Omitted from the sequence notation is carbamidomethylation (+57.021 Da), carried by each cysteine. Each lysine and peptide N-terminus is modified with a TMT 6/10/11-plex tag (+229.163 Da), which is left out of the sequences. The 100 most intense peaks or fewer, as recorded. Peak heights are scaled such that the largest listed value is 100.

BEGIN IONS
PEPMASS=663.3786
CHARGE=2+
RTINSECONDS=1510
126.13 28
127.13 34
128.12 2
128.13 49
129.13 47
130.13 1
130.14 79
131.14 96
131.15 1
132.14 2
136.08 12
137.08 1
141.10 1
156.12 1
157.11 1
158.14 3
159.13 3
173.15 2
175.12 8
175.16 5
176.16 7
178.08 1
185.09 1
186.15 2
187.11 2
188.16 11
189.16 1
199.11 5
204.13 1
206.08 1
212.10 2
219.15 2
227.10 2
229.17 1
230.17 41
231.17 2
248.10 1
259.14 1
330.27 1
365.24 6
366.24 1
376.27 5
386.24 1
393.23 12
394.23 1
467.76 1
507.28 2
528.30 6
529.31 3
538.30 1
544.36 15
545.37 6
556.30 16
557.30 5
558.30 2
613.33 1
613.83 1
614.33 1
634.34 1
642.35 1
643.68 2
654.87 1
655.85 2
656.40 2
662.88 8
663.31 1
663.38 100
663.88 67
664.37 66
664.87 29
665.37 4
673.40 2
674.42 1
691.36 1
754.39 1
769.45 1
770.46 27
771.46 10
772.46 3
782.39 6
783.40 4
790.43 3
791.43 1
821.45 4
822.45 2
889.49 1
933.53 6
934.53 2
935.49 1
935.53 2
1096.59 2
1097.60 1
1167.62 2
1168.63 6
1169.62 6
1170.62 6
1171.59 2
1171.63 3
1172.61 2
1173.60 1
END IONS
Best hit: YYPEPAK
Confidence: 0.80
Other possibilities: something unlisted (0.20)
Assignments: 663.38 [prec 2+] | 131.14 [tag reporter] | 130.14 [tag reporter] | 663.88 [prec 2+ M+1] | 128.13 [tag reporter] | 129.13 [tag reporter] | 230.17 [intact tag] | 127.13 [tag reporter] | 126.13 [tag reporter] | 770.46 [y5] | 556.30 [b2] | 544.36 [y3] | 393.23 [b1] | 136.08 [Imm-Y] | 771.46 [y5 M+1] | 528.30 [a2] | 365.24 [a1] | 933.53 [y6] | 782.39 [b4] | 545.37 [y3 M+1] | 199.11 [internal-PE-CO] | 557.30 [b2 M+1] | 376.27 [y1] | 783.40 [b4 M+1] | 529.31 [a2 M+1] | 772.46 [y5 M+2] | 231.17 [intact tag M+1] | 227.10 [internal-PE] | 132.14 [tag reporter M+1] | 128.12 [tag reporter] | 673.40 [y4] | 558.30 [b2 M+2] | 934.53 [y6 M+1] | 130.13 [tag reporter] | 754.39 [a4] | 137.08 [Imm-Y M+1] | 654.87 [prec-NH3 2+] | 394.23 [b1 M+1] | 131.15 [tag reporter] | 366.24 [a1 M+1]

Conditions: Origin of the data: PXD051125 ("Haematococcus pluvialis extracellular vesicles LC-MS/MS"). Sample details: organism: Haematococcus pluvialis; material: extracellular vesicles from culture medium; treatment: high light (350 µmol/m2/s) and sodium acetate (45 mM) stress; extract: exosome protein extraction kit, tryptic peptides; method: TMT labelling, HPLC fractionation, LC-MS/MS. Peptides were generated by digestion with trypsin.